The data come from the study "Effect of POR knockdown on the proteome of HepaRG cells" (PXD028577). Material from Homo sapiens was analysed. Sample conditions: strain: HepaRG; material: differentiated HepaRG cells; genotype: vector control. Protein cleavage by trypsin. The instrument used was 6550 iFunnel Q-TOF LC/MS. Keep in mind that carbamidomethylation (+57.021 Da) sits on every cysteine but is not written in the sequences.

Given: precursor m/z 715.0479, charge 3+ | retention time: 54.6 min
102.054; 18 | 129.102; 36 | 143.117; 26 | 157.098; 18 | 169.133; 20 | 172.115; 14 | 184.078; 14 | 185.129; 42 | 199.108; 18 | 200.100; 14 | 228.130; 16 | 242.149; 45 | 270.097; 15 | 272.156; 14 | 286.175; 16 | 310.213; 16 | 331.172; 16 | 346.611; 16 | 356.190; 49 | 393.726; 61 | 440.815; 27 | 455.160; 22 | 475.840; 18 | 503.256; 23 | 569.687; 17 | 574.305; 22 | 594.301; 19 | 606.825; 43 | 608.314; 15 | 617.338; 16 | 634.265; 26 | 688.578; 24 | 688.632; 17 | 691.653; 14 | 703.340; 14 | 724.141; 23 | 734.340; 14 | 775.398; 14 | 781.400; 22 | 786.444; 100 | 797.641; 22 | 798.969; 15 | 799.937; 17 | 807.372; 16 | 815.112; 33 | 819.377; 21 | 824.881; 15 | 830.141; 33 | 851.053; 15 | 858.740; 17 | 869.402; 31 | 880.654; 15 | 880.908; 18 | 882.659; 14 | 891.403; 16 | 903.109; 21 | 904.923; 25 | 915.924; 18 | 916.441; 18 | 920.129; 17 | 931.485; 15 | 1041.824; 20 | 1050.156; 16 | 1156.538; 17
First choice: (+43.01)-IAQFLSDIPETVPLSTVNR
Confidence in the match: 40%
Precursor neutral mass: 2142.122 Da
Ion assignments:
102.054; 18 = immonium E | 129.102; 36 = a1+ | 143.117; 26 = ? | 157.098; 18 = b1+ | 169.133; 20 = ? | 172.115; 14 = ? | 184.078; 14 = ? | 185.129; 42 = ? | 199.108; 18 = ? | 200.100; 14 = ? | 228.130; 16 = b2+ | 242.149; 45 = ? | 270.097; 15 = ? | 272.156; 14 = ? | 286.175; 16 = ? | 310.213; 16 = internal VPL | 331.172; 16 = ? | 346.611; 16 = ? | 356.190; 49 = b3+ | 393.726; 61 = y7++ | 440.815; 27 = ? | 455.160; 22 = ? | 475.840; 18 = ? | 503.256; 23 = b4+ | 569.687; 17 = ? | 574.305; 22 = ? | 594.301; 19 = ? | 606.825; 43 = y11++ | 608.314; 15 = ? | 617.338; 16 = ? | 634.265; 26 = ? | 688.578; 24 = ? | 688.632; 17 = ? | 691.653; 14 = ? | 703.340; 14 = ? | 724.141; 23 = ? | 734.340; 14 = ? | 775.398; 14 = ? | 781.400; 22 = ? | 786.444; 100 = y7+ | 797.641; 22 = ? | 798.969; 15 = ? | 799.937; 17 = ? | 807.372; 16 = ? | 815.112; 33 = ? | 819.377; 21 = ? | 824.881; 15 = ? | 830.141; 33 = ? | 851.053; 15 = ? | 858.740; 17 = ? | 869.402; 31 = ? | 880.654; 15 = ? | 880.908; 18 = ? | 882.659; 14 = ? | 891.403; 16 = ? | 903.109; 21 = ? | 904.923; 25 = ? | 915.924; 18 = ? | 916.441; 18 = ? | 920.129; 17 = ? | 931.485; 15 = b8+ | 1041.824; 20 = ? | 1050.156; 16 = ? | 1156.538; 17 = ?